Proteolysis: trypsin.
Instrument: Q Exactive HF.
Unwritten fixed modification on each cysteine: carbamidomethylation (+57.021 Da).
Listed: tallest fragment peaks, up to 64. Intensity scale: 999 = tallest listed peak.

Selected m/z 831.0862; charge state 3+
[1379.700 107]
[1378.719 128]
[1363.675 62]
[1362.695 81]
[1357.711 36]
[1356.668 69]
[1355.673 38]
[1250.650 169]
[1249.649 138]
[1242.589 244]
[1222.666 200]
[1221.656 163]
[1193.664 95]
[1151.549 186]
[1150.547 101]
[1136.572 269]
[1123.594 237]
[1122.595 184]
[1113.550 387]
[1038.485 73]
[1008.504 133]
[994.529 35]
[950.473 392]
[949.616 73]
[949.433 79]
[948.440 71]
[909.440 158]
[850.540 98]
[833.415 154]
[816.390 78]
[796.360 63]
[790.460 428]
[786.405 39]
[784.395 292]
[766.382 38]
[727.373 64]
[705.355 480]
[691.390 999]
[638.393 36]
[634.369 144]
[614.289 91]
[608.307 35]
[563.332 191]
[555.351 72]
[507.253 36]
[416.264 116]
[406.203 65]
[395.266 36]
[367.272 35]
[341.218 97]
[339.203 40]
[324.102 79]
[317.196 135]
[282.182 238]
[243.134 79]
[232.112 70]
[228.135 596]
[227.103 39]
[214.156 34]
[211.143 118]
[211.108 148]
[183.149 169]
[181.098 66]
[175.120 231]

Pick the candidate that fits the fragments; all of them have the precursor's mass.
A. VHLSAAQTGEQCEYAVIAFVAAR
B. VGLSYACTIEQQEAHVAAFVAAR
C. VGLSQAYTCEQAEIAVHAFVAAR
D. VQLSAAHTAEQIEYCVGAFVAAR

(D)
Matching the b and y ions to the spectrum gives 6 for A, 6 for B, 6 for C and 18 for D.

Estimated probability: 99%
Annotation: y1 at 175.120, b2-NH3 at 211.108, b2 at 228.135, int(IE) at 243.134, y3 at 317.196, int(YC) at 324.102, b3 at 341.218, y4 at 416.264, y5 at 563.332, y6 at 634.369, y7 at 691.390, y8 at 790.460, y15-H2O 2+ at 833.415, y9 at 950.473, b10 at 1008.504, b19 2+ at 1038.485, y10 at 1113.550, b11 at 1136.572, b22-NH3 2+ at 1150.547, a12 at 1221.656, a12 iso1 at 1222.666, y11 at 1242.589, b12 at 1249.649, b12 iso1 at 1250.650, y12 at 1355.673, b13 at 1378.719